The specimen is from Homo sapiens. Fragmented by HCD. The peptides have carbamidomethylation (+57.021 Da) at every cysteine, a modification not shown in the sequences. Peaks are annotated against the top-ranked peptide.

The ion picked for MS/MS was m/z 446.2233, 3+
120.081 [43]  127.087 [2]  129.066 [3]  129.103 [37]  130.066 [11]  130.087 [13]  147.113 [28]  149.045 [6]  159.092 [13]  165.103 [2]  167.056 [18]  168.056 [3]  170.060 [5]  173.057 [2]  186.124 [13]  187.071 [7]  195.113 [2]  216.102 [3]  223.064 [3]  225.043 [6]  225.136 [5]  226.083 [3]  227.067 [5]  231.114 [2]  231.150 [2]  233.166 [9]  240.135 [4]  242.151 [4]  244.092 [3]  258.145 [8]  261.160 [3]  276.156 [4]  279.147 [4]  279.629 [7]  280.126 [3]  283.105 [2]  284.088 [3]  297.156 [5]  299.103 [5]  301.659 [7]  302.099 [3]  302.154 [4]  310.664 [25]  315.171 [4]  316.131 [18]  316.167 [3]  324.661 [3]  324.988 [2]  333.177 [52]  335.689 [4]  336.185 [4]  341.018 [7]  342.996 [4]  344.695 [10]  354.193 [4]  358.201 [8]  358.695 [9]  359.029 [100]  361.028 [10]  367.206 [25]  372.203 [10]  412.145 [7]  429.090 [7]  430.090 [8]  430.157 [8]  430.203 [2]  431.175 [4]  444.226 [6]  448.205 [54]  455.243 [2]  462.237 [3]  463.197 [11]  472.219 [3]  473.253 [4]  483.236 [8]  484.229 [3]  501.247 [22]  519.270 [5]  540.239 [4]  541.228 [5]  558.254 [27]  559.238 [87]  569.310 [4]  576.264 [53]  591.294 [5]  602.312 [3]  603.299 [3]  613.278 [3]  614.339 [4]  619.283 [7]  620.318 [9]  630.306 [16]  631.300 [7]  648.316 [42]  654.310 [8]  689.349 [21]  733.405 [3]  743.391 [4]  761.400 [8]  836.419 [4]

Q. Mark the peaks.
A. y1 at 147.113 | y2 at 276.156 | y3 at 333.177 | y4 at 448.205 | y5 at 576.264 | y6 at 689.349 | y7 at 836.419 | y8²⁺ at 483.236 | b2 at 186.124 | b3 at 372.203 | b4 at 501.247 | b5 at 648.316 | b5²⁺ at 324.661 | b6 at 761.400 | y1-H2O at 129.103 | y1-NH3 at 130.087 | y2-H2O at 258.145 | y3-H2O at 315.171 | y4-NH3 at 431.175 | y5-H2O at 558.254 | y5-NH3 at 559.238 | y5-H2O²⁺ at 279.629 | y5-NH3²⁺ at 280.126 | b3-H2O at 354.193 | b5-H2O at 630.306 | b6-H2O at 743.391 | a4 at 473.253 | a5 at 620.318 | a6 at 733.405 | internal DG at 173.057 | internal GE at 187.071 | internal FL-CO at 233.166 | internal LQ at 242.151 | internal QD at 244.092 | internal FL at 261.160 | internal DGE-H2O at 284.088 | internal DGE at 302.099 | internal WE at 316.131 | internal QDGE at 430.157 | internal KWE at 444.226 | internal WEF at 463.197 | internal KWEF at 591.294 | immonium F at 120.081 | immonium W at 159.092

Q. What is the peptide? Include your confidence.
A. GKWEFLQDGEK
Confidence: 99%

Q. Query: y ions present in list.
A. y1, y2, y3, y4, y5, y6, y7 and y8.